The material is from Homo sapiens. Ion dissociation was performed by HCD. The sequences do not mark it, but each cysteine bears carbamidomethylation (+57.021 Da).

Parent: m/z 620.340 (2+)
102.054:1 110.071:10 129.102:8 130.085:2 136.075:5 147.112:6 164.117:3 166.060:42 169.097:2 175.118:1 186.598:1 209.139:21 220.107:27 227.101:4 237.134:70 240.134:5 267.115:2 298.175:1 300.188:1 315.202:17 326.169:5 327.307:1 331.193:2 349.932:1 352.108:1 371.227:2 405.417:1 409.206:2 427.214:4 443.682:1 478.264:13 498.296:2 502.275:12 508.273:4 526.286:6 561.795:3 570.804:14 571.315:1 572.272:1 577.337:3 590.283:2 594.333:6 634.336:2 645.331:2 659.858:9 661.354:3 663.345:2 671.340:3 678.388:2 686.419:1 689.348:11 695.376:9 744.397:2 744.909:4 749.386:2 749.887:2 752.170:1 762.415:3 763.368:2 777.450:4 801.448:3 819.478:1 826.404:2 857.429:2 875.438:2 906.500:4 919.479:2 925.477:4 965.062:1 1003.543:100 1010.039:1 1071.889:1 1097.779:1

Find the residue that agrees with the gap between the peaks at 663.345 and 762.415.
With a residue mass of 99.068, valine (V) matches the gap of 99.070.

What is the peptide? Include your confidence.
VHPEVTVYPAK
Confidence: very high

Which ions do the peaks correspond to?
Imm-E 102.054
Imm-H 110.071
y1-H2O 129.102
y1-NH3 130.085
Imm-Y 136.075
y1 147.112
PA internal 169.097
a2 209.139
PE internal 227.101
b2 237.134
y3-NH3 298.175
VTV internal 300.188
y3 315.202
PEV internal 326.169
y4 478.264
y9^2 502.275
PEVTV internal 526.286
y10-H2O^2 561.795
y10^2 570.804
y5 577.337
b6-H2O 645.331
y6-NH3 661.354
b6 663.345
y6 678.388
PEVTVY internal 689.348
b7-H2O 744.397
b7 762.415
y7 777.450
y8 906.500
b8 925.477
y9 1003.543

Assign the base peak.
mz=1003.543; ion=y9; description=the last 9 residues (PEVTVYPAK), charge 1+

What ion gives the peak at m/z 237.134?
m/z 237.134 is b2: the first 2 residues (VH), charge 1+.

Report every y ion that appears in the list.
y1, y3, y4, y5, y6, y7, y8, y9 and y10.

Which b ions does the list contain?
b2, b6, b7 and b8.